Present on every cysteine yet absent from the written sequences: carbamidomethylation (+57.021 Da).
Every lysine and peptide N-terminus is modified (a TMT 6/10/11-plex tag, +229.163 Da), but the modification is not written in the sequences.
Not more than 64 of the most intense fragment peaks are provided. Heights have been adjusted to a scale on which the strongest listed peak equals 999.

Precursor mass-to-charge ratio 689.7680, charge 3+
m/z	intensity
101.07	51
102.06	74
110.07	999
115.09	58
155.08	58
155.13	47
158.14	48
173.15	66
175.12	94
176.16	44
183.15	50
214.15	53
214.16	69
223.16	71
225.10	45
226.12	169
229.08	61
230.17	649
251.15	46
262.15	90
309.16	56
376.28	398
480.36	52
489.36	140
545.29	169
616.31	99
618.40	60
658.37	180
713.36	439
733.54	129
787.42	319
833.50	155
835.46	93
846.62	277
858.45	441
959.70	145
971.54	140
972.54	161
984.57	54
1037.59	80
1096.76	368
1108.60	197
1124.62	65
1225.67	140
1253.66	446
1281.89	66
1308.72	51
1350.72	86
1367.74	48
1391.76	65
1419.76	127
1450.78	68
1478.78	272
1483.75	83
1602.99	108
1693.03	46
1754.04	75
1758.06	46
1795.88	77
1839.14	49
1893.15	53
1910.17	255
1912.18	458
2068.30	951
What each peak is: 376.28 -> y1 | 733.54 -> y2 | 846.62 -> y3 | 959.70 -> y4 | 480.36 -> y4 2+ | 1096.76 -> y5 | 545.29 -> b4 | 658.37 -> b5 | 787.42 -> b6 | 858.45 -> b7 | 971.54 -> b8 | 1108.60 -> b9 | 102.06 -> immonium E | 110.07 -> immonium H | 230.17 -> tag ion | 972.54 -> b8 13C
Best hit: GSGNLEAIHIIKK (almost certain)
Monoisotopic mass: 2066.2820 Da
Precursor mass error: +0.1 ppm
Intensity explained: 44%
Bond coverage: 9 of 12
Neutral mass: 2066.282 Da
Residues the ladder does not order: G1-N4

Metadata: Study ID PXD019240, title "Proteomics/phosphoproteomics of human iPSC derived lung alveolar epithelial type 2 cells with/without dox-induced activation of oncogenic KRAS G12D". The sample material stems from Homo sapiens. Experimental condition: strain: iPSC line with NKX2-1 GFP and SFTPC tdTomato reporters; material: iPSC-derived alveolar epithelial type 2 cells; genotype: doxycycline-inducible KRAS G12D in AAVS1; extract: whole proteome; tmt mix: doxycycline vs vehicle. Digestion was done with trypsin. Measurements were performed with Q Exactive HF-X as the instrument. Peaks come from MaxQuant's processed lists, in which most multiply charged fragments are given as 1+.